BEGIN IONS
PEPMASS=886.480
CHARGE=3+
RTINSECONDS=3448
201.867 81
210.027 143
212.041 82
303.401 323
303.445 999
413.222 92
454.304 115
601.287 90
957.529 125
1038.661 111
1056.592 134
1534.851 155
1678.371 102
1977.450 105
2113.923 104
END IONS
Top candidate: ALNNQPVEKEPPANVVITSSDPLPK - 0.60
Neutral mass: 2656.418 Da
Marked peaks: y15 = 1534.851 | y10 = 1056.592 | y9 = 957.529 | y4 = 454.304

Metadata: Organism of origin: Drosophila virilis. Sample details: treatment: FLAG-only control pull-down; extract: anti-FLAG affinity purification, on-bead tryptic digest. The digestion used trypsin. Acquisition: HCD on Q Exactive HF.